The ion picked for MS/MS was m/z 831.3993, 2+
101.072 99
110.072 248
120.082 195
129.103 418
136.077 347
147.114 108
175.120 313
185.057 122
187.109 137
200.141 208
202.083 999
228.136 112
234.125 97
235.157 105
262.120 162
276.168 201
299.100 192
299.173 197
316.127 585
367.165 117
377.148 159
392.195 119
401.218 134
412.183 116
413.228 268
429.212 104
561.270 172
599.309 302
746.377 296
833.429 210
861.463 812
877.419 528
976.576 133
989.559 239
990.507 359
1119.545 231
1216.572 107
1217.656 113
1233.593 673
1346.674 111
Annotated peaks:
  110.072 imm. H
  120.082 imm. F
  175.120 y1
  185.057 b2-NH3
  200.141 internal NI-CO
  202.083 b2
  228.136 internal NI
  276.168 y2
  299.100 b3-NH3
  316.127 b3
  401.218 a4
  412.183 b4-NH3
  413.228 y3
  429.212 b4
  599.309 y4
  746.377 y5
  877.419 y6
  990.507 y7
  1119.545 y8
  1216.572 y9-NH3
  1233.593 y9
  1346.674 y10
Putative IDs: {"SNNINEIMFWHTR": "99%"}
Chemical formula: C73H108N22O21S; Calculated monoisotopic mass: 1660.7780 Da; Matched intensity: 63%; Bonds covered: 11 of 12; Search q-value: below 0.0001; From protein: Mitochondrial 54S ribosomal protein YmL15 (CAALFM_C112610WA, Q59M32); Taxon: Candida albicans; Measured neutral mass: 1660.784 Da
Probably co-isolated: LANFDIKPIFTNNR, 2+, precursor 831.96. Ions: b3 299.173, b5 561.270, y7 861.463, y8 989.559

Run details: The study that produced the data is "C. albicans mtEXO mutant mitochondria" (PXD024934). Biological source: Candida albicans. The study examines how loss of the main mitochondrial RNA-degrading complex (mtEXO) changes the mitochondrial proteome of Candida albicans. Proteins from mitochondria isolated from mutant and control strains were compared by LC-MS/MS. Sample conditions: material: isolated mitochondria; extract: FASP trypsin digest. Proteins were cut into peptides with trypsin. The mass spectrometer used was LTQ Orbitrap Elite, with HCD as the fragmentation method.